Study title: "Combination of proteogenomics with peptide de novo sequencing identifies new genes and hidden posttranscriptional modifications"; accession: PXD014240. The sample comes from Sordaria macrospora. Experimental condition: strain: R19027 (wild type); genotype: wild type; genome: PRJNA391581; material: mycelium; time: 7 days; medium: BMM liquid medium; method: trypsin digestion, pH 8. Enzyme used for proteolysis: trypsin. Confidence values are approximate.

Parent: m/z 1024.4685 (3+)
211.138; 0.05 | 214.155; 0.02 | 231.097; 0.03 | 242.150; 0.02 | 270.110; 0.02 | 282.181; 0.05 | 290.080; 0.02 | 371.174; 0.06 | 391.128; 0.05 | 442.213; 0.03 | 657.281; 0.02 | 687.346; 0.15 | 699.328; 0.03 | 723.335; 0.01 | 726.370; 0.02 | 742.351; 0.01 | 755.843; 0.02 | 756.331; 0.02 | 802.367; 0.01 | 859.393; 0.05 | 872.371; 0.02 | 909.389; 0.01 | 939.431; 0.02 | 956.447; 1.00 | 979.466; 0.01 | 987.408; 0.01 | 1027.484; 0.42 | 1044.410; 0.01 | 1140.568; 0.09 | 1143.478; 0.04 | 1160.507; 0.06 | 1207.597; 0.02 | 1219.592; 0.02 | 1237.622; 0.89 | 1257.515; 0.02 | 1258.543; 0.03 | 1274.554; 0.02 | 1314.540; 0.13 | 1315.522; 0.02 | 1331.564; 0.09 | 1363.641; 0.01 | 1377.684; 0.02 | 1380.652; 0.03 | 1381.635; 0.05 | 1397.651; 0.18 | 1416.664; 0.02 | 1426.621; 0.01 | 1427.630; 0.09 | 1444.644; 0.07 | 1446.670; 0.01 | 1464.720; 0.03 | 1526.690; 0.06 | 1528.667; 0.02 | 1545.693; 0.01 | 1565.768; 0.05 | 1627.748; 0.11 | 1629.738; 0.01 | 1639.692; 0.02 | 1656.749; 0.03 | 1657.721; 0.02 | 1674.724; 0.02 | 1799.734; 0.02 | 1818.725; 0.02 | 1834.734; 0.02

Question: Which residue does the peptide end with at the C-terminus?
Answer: Arginine [R].

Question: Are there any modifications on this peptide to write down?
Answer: Yes, report oxidation on M7 and carbamidomethylation on C16.

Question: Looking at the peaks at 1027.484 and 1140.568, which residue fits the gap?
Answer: Gap: 113.084 | Match: leucine or isoleucine (L/I) | Residue mass: 113.084

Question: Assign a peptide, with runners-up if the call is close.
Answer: QLESFHM[Oxidation]DGVNGITEC[Carbamidomethyl]PIAPGDTFTYR
Probability correct: 99%

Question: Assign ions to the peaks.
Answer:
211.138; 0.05 none | 214.155; 0.02 a2 | 231.097; 0.03 int(TE) | 242.150; 0.02 b2 | 270.110; 0.02 int(PGD) | 282.181; 0.05 int(PIA) | 290.080; 0.02 int(EC[Carbamidomethyl]) | 371.174; 0.06 int(C[Carbamidomethyl]PI) | 391.128; 0.05 int(TEC[Carbamidomethyl]) | 442.213; 0.03 int(C[Carbamidomethyl]PIA) | 657.281; 0.02 b12-H2O²⁺ | 687.346; 0.15 y5 | 699.328; 0.03 y12²⁺ | 723.335; 0.01 none | 726.370; 0.02 none | 742.351; 0.01 b6 | 755.843; 0.02 none | 756.331; 0.02 none | 802.367; 0.01 y6 | 859.393; 0.05 y7 | 872.371; 0.02 none | 909.389; 0.01 none | 939.431; 0.02 none | 956.447; 1.00 y8 | 979.466; 0.01 none | 987.408; 0.01 none | 1027.484; 0.42 y9 | 1044.410; 0.01 b9-NH3 | 1140.568; 0.09 y10 | 1143.478; 0.04 b10-NH3 | 1160.507; 0.06 b10 | 1207.597; 0.02 none | 1219.592; 0.02 none | 1237.622; 0.89 y11 | 1257.515; 0.02 b11-NH3 | 1258.543; 0.03 none | 1274.554; 0.02 b11 | 1314.540; 0.13 b12-NH3 | 1315.522; 0.02 none | 1331.564; 0.09 b12 | 1363.641; 0.01 none | 1377.684; 0.02 none | 1380.652; 0.03 b13-CH4SO | 1381.635; 0.05 none | 1397.651; 0.18 y12 | 1416.664; 0.02 a13 | 1426.621; 0.01 none | 1427.630; 0.09 b13-NH3 | 1444.644; 0.07 b13 | 1446.670; 0.01 none | 1464.720; 0.03 none | 1526.690; 0.06 y13 | 1528.667; 0.02 b14-NH3 | 1545.693; 0.01 b14 | 1565.768; 0.05 none | 1627.748; 0.11 y14 | 1629.738; 0.01 none | 1639.692; 0.02 none | 1656.749; 0.03 none | 1657.721; 0.02 b15-NH3 | 1674.724; 0.02 none | 1799.734; 0.02 none | 1818.725; 0.02 none | 1834.734; 0.02 none

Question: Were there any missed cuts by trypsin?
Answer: Missed cleavages: none.

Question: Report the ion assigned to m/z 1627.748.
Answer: m/z 1627.748: y14, the last 14 residues (TECPIAPGDTFTYR), charge 1+.

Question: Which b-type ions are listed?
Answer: b2, b6, b10, b11, b12, b13 and b14.

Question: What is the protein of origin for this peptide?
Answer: Multicopper oxidase (SMACR_03042, A0A8S8ZTW7), residues 223 to 249.